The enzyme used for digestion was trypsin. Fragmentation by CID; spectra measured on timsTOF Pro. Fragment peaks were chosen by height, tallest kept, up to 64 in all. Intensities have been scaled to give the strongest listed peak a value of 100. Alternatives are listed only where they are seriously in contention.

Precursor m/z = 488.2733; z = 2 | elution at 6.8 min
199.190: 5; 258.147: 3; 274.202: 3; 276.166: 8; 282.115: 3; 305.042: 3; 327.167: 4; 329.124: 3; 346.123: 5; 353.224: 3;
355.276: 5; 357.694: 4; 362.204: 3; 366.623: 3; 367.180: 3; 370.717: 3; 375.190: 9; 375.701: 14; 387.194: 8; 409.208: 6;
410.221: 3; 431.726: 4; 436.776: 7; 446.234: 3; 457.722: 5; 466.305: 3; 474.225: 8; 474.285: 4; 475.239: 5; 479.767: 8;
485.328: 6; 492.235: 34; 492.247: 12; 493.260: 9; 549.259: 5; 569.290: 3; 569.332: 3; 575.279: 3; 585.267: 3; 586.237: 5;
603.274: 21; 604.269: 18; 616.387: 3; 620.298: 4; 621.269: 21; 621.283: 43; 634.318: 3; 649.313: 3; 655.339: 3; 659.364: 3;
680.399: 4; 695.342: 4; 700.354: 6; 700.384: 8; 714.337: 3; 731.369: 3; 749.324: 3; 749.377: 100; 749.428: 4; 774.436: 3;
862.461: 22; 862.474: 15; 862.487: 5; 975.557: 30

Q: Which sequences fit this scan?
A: LIKESEEK, 99%

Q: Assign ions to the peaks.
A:
749.38: y6
492.24: y4
862.46: y7
603.27: y5-H2O
621.27: y5
375.19: y6++
474.23: y4-H2O
479.77: p-NH3++
700.38: b6
387.19: y3-H2O
355.28: b3
431.73: y7++
258.15: y2-H2O
731.37: y6-H2O
466.31: b4-H2O

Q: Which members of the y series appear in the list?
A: y4, y5, y6 and y7.